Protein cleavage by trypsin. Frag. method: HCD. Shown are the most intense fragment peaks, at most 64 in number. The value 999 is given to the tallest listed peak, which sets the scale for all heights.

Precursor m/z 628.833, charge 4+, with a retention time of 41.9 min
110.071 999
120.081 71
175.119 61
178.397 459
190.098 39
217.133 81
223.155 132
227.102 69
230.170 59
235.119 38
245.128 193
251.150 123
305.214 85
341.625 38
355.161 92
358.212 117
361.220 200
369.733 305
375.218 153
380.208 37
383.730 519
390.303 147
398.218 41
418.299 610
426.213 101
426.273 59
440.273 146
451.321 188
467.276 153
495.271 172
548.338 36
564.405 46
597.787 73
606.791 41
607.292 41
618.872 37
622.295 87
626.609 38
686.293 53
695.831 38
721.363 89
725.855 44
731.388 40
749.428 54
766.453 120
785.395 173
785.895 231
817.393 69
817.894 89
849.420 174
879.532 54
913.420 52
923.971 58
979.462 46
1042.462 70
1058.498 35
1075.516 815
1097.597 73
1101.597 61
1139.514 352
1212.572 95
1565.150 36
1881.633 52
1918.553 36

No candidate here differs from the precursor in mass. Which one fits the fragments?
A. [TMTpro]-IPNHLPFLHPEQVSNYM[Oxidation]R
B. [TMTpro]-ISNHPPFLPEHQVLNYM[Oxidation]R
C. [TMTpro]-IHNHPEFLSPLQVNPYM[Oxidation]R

Option A. Count of matched b and y ions: 12 for A, 3 for B and 2 for C.

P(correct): 99%
Interpreted peaks:
110.071 immonium H
120.081 immonium F
175.119 y1
217.133 PF-CO internal
223.155 HL-CO internal
227.102 PE internal
235.119 HP internal
245.128 PF internal
251.150 HL internal
305.214 intact tag
355.161 PEQ internal
358.212 LPF internal
375.218 b4-NH3^2
383.730 b4^2
390.303 a1
398.218 FLH internal
418.299 b1
440.273 b5^2
495.271 HLPF internal
618.872 b8^2
622.295 y5-CH4SO
686.293 y5
721.363 y6-CH4SO
749.428 b4-NH3
766.453 b4
785.395 y13-CH4SO^2
785.895 y13-CH4SO^2 isotope
817.393 y13^2
817.894 y13^2 isotope
849.420 y7-CH4SO
879.532 b5
913.420 y7
1042.462 y8
1075.516 y9-CH4SO
1139.514 y9
1212.572 y10-CH4SO